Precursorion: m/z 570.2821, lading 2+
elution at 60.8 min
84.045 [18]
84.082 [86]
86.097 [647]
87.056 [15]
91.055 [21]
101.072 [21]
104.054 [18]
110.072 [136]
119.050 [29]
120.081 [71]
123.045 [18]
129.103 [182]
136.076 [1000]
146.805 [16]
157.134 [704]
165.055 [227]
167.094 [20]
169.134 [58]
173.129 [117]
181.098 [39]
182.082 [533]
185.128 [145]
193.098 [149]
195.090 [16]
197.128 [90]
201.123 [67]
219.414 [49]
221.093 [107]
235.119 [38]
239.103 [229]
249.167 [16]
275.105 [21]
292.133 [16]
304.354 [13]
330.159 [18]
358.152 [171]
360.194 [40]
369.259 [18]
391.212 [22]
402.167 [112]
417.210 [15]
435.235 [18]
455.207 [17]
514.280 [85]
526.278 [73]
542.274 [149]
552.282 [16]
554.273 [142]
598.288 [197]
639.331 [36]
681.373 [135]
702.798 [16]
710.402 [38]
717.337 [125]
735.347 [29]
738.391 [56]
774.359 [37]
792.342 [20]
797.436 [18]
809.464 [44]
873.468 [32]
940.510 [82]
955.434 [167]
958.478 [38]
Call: ALYGHPVYGY
Chance of being right: 0.99
Modifications: none
Formula: C56H74N12O14
Calculated monoisotopic mass: 1138.5447 Da
Matched intensity: 71%
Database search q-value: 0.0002
Organism: Homo sapiens
Order not shown by the fragments: A1-L2, Y3-G4
Fragment annotation:
ion	m/z
Imm-L/I	86.097
Imm-H	110.072
Imm-Y	136.076
a2	157.134
int GH-CO	167.094
int PV-CO	169.134
y1	182.082
b2	185.128
int GH	195.090
int PV	197.128
y2-H2O	221.093
int HP	235.119
y2	239.103
int YGH	358.152
int PVY	360.194
int GHPV	391.212
y3	402.167
int YGHP	455.207
a5	514.280
b5	542.274
y5	598.288
b6	639.331
a7	710.402
y6	735.347
b7	738.391
y8	955.434
b9	958.478

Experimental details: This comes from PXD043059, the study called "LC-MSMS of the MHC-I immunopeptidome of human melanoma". Derived from Homo sapiens. Sample conditions: extract: MHC class I immunoprecipitated peptides. No protease was added before measurement. MS/MS acquired on orbitrap.